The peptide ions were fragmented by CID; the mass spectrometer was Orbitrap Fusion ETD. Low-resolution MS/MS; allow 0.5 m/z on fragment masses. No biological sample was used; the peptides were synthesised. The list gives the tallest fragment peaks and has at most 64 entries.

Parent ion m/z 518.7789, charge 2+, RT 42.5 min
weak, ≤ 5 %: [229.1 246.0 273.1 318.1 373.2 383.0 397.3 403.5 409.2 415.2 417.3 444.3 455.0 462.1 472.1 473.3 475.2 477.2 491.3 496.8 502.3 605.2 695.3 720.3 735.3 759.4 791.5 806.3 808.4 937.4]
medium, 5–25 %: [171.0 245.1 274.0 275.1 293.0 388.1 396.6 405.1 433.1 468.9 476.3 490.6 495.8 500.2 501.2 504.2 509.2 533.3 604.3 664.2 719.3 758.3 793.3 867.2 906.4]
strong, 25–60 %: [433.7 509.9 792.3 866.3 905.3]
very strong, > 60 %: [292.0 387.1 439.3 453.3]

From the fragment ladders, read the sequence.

Neutral precursor mass: 1035.543 Da, from m/z 518.7789 at charge 2+.

Beginning at water plus a proton (19.018), read the y ions from the C-terminus:
y2 245.1: +226.1 = perhaps E + P, or L/I + L/I (order unknown)
y3 373.2: +128.1 = K/Q
y4 533.3: +160.1 = C(+57.02)
y5 604.3: +71.0 = A
y6 719.3: +115.0 = D
y7 866.3: +147.0 = F
y8 937.4: +71.1 = A
From the final y ion to the whole peptide (MH+): 99.2 = V

b series, reading in from the N-terminus, initial value a proton (1.007):
b2 171.0: +170.0 = perhaps A + V, or G + L/I (order unknown)
b3 318.1: +147.1 = F
b4 433.1: +115.0 = D
b5 504.2: +71.1 = A
b6 664.2: +160.0 = C(+57.02)
b7 792.3: +128.1 = K/Q
b8 905.3: +113.0 = L/I
Gap between the last b ion and the whole peptide (MH+, less water): 113.2 = L/I

Match = VAFDAC[+57.0215]KLL, mass (calc.) = 1035.542 Da. The ladders do not distinguish L from I or K from Q.

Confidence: 99%
Fragment assignments:
171.0  b2+
245.1  y2+
318.1  b3+
373.2  y3+
396.6  b7++
405.1  a4+
415.2  b4-H2O+
433.1  b4+
433.7  y7++
453.3  b8++
504.2  b5+
509.9  precursor-H2O++
533.3  y4+
604.3  y5+
605.2  y5+ isotope
664.2  b6+
719.3  y6+
720.3  y6+ isotope
792.3  b7+
793.3  b7+ isotope
866.3  y7+
867.2  y7+ isotope
905.3  b8+
906.4  b8+ isotope
937.4  y8+